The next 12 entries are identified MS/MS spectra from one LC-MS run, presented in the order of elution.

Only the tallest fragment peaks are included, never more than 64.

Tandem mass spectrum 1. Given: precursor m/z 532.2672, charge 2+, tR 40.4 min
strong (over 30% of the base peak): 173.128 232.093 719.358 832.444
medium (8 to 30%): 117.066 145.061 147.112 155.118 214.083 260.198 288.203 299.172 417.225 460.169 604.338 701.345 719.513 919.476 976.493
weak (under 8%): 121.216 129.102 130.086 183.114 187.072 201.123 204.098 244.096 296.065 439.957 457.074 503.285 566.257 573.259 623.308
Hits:
  SGSIDTNELK, probability 99%
Mods: none
Mass error: +0.5 ppm
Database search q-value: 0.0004
Protein: Calbindin-32 (BV898_11621, A0A1W0WG30)
Organism: Hypsibius exemplaris
Marked peaks:
* 147.11 = y1
* 260.20 = y2
* 503.29 = y4
* 604.34 = y5
* 719.36 = y6
* 832.44 = y7
* 919.48 = y8
* 976.49 = y9
* 145.06 = b2
* 232.09 = b3
* 129.10 = y1-H2O
* 130.09 = y1-NH3
* 701.35 = y6-H2O
* 214.08 = b3-H2O
* 117.07 = a2
* 204.10 = a3
* 173.13 = int. SI-CO
* 183.11 = int. SI-H2O
* 201.12 = int. SI
* 244.10 = int. NE
* 460.17 = int. DTNE

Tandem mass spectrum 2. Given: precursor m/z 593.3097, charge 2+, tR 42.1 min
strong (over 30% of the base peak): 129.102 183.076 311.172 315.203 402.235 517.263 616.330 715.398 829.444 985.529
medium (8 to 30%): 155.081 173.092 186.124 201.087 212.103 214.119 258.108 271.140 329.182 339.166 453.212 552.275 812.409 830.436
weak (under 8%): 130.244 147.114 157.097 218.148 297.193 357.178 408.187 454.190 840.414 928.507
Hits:
  EAGVNVVDSPAK, probability 99%
Mods: none
Mass error: +1.0 ppm
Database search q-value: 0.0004
Protein: Succinate--CoA ligase [ADP/GDP-forming] subunit alpha, mitochondrial (BV898_13637, A0A1W0WA80)
Organism: Hypsibius exemplaris
Marked peaks:
* 147.11 = y1
* 218.15 = y2
* 315.20 = y3
* 402.24 = y4
* 517.26 = y5
* 616.33 = y6
* 715.40 = y7
* 829.44 = y8
* 928.51 = y9
* 985.53 = y10
* 201.09 = b2
* 258.11 = b3
* 357.18 = b4
* 129.10 = y1-H2O
* 297.19 = y3-H2O
* 812.41 = y8-NH3
* 183.08 = b2-H2O
* 339.17 = b4-H2O
* 453.21 = b5-H2O
* 454.19 = b5-NH3
* 552.28 = b6-H2O
* 173.09 = a2
* 329.18 = a4
* 157.10 = int. GV
* 186.12 = int. VN-CO
* 214.12 = int. VN
* 271.14 = int. GVN

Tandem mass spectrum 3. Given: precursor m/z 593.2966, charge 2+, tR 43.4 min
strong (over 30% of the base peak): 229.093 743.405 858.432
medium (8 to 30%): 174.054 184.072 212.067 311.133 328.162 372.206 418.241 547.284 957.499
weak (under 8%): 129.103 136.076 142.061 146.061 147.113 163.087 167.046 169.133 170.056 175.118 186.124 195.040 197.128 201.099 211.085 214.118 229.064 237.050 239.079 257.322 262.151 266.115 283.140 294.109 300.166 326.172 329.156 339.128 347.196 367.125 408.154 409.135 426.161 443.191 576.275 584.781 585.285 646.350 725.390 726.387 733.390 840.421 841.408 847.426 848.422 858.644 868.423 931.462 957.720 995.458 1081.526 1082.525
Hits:
  NNVDPVEGVSR, probability 99%
Mods: none
Mass error: +0.1 ppm
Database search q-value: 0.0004
Protein: Apolipoprotein D (BV898_06399, A0A1W0WWR4)
Organism: Hypsibius exemplaris
Marked peaks:
* 175.12 = y1
* 262.15 = y2
* 418.24 = y4
* 547.28 = y5
* 646.35 = y6
* 743.41 = y7
* 372.21 = y7²⁺
* 858.43 = y8
* 957.50 = y9
* 229.09 = b2
* 328.16 = b3
* 443.19 = b4
* 725.39 = y7-H2O
* 840.42 = y8-H2O
* 841.41 = y8-NH3
* 211.09 = b2-H2O
* 212.07 = b2-NH3
* 311.13 = b3-NH3
* 426.16 = b4-NH3
* 201.10 = a2
* 300.17 = a3
* 584.78 = precursor-NH3²⁺
* 169.13 = int. PV-CO
* 186.12 = int. NV-CO
* 197.13 = int. PV
* 214.12 = int. NV
* 326.17 = int. PVE
* 585.29 = precursor-NH3²⁺ iso1

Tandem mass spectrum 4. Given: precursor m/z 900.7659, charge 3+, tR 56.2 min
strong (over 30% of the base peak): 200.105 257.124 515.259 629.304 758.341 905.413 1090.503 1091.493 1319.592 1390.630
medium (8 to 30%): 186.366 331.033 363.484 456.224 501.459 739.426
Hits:
  AQQQQTLQQQQAGTAGQFENPQDR, probability 90%
Mods: none
Mass error: +4.1 ppm
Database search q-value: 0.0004
Protein: Protein ERGIC-53 (BV898_10834, A0A1W0WII8)
Organism: Hypsibius exemplaris
Marked peaks:
* 515.26 = y4
* 629.30 = y5
* 758.34 = y6
* 905.41 = y7
* 1090.50 = y9
* 1319.59 = y12
* 1390.63 = y13
* 200.11 = b2
* 456.22 = b4
* 257.12 = int. QQ

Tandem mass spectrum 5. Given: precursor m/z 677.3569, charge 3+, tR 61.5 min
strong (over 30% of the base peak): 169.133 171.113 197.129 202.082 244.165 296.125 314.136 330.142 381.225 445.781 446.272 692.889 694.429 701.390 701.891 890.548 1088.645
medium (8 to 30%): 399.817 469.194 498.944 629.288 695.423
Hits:
  NSAGLGEPSEPTPVITVHPK, probability 90%
Mods: none
Mass error: +0.4 ppm
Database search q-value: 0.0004
Protein: Titin (BV898_04796, A0A1W0X1W9)
Organism: Hypsibius exemplaris
Marked peaks:
* 244.17 = y2
* 381.23 = y3
* 694.43 = y6
* 890.55 = y8
* 445.78 = y8²⁺
* 1088.65 = y10
* 701.39 = y13²⁺
* 202.08 = b2
* 330.14 = b4
* 629.29 = b7
* 169.13 = int. PV-CO
* 171.11 = int. GL
* 197.13 = int. PV
* 296.13 = int. EPS-H2O
* 314.14 = int. EPS
* 701.89 = y13²⁺ iso1

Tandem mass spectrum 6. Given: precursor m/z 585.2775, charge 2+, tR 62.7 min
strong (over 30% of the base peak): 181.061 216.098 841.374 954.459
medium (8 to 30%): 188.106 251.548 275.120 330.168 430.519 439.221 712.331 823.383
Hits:
  SQIESWYEK, probability 99%
Mods: none
Mass error: +0.3 ppm
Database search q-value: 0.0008
Protein: Translocator protein (BV898_17485, A0A9X6NNP0)
Organism: Hypsibius exemplaris
Marked peaks:
* 439.22 = y3
* 712.33 = y5
* 841.37 = y6
* 954.46 = y7
* 216.10 = b2
* 330.17 = int. IES

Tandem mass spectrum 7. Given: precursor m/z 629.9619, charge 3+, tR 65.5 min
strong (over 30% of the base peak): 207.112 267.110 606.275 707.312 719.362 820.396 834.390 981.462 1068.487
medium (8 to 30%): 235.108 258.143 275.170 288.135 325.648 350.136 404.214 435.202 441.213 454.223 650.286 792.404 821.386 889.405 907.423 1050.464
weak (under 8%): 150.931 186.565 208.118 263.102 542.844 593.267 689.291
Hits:
  HEPATGGGISFDLSDEQK, probability 99%
Mods: none
Mass error: -0.4 ppm
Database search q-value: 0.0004
Protein: Medium-chain specific acyl-CoA dehydrogenase, mitochondrial (BV898_17303, A0A9X6NHU5)
Organism: Hypsibius exemplaris
Marked peaks:
* 275.17 = y2
* 404.21 = y3
* 606.28 = y5
* 719.36 = y6
* 834.39 = y7
* 981.46 = y8
* 1068.49 = y9
* 267.11 = b2
* 435.20 = b4
* 593.27 = b6
* 650.29 = b7
* 325.65 = b7²⁺
* 707.31 = b8
* 820.40 = b9
* 907.42 = b10
* 454.22 = b10²⁺
* 258.14 = y2-NH3
* 1050.46 = y9-H2O
* 288.14 = b6-H2O²⁺
* 689.29 = b8-H2O
* 889.41 = b10-H2O
* 792.40 = a9
* 207.11 = int. SF-CO
* 235.11 = int. SF
* 263.10 = int. FD
* 350.14 = int. SFD
* 441.21 = int. PATGGG

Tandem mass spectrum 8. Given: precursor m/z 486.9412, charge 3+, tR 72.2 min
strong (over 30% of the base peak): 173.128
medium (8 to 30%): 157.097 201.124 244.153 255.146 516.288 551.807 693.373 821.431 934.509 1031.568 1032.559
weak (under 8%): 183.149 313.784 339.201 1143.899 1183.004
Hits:
  SLGVAPLQTLSHHV, probability 99%
Mods: none
Mass error: +1.9 ppm
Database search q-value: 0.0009
Protein: Malate dehydrogenase (BV898_08960, A0A1W0WP15)
Organism: Hypsibius exemplaris
Marked peaks:
* 255.15 = y2
* 693.37 = y6
* 821.43 = y7
* 934.51 = y8
* 1031.57 = y9
* 516.29 = y9²⁺
* 551.81 = y10²⁺
* 201.12 = b2
* 339.20 = b4-H2O
* 173.13 = a2
* 157.10 = int. GV

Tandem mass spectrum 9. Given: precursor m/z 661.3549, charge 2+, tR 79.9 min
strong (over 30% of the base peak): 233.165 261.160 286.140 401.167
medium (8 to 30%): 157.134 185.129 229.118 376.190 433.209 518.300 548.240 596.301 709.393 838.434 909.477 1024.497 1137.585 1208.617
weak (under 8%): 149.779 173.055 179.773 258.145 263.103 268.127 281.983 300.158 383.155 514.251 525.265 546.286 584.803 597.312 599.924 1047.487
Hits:
  LALDAELATYNK, probability 99%
Mods: none
Mass error: +2.1 ppm
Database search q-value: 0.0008
Marked peaks:
* 261.16 = y2
* 525.27 = y4
* 596.30 = y5
* 709.39 = y6
* 838.43 = y7
* 909.48 = y8
* 1024.50 = y9
* 1137.59 = y10
* 1208.62 = y11
* 185.13 = b2
* 157.13 = a2
* 300.16 = int. ALD

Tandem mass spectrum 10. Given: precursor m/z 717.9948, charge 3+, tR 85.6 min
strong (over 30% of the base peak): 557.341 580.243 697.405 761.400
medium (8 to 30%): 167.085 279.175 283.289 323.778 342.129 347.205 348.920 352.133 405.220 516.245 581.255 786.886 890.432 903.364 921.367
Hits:
  FGM[+15.9949]LDPDELNNEGM[+15.9949]PLTAR, probability 90%
Mods: oxidation on M3 and oxidation on M14
Mass error: +0.6 ppm
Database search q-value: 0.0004
Marked peaks:
* 347.21 = y3
* 557.34 = y5
* 279.18 = y5²⁺
* 761.40 = y7
* 890.43 = y8
* 352.13 = b3
* 580.24 = b5
* 921.37 = b8
* 697.41 = y7-CH4SO
* 516.25 = b5-CH4SO
* 903.36 = b8-H2O
* 342.13 = int. PDE

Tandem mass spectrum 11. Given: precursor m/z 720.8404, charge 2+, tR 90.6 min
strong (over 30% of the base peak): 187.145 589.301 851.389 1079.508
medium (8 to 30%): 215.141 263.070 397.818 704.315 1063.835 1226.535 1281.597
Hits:
  TIM[+15.9949]DLFDVNGDGK, probability 90%
Mods: oxidation on M3
Mass error: +4.2 ppm
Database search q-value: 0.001
Protein: Calbindin-32 (BV898_10135, A0A1W0WKL9)
Organism: Hypsibius exemplaris
Marked peaks:
* 589.30 = y6
* 704.32 = y7
* 851.39 = y8
* 1079.51 = y10
* 1226.54 = y11
* 215.14 = b2
* 187.15 = a2
* 263.07 = int. M[+15.9949]D

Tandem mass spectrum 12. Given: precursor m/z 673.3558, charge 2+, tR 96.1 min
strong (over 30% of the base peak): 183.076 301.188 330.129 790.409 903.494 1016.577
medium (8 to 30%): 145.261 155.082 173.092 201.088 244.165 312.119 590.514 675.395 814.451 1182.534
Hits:
  EAEIIDNFLGPK, probability 99%
Mods: none
Mass error: +3.4 ppm
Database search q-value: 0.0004
Protein: Small ribosomal subunit protein uS5 (BV898_10615, A0A1W0WJC6)
Organism: Hypsibius exemplaris
Marked peaks:
* 244.17 = y2
* 301.19 = y3
* 790.41 = y7
* 903.49 = y8
* 1016.58 = y9
* 201.09 = b2
* 330.13 = b3
* 183.08 = b2-H2O
* 312.12 = b3-H2O
* 173.09 = a2
* 155.08 = int. GP

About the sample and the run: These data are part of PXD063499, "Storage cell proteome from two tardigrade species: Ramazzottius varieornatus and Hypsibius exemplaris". The study covers Ramazzottius varieornatus and Hypsibius exemplaris. Storage cells from 100 starved adults per replicate isolated in HBSS, filtered (35 µm), processed with iST kit (lysis, trypsin digestion); nanoLC C18 120 min gradient, Orbitrap Exploris 480 with FAIMS (CV -45/-60), DDA HCD. Sample details: material: storage cells; treatment: starved 48 h. Digested with trypsin. The instrument in this experiment was Orbitrap Exploris 480; ions were fragmented by HCD.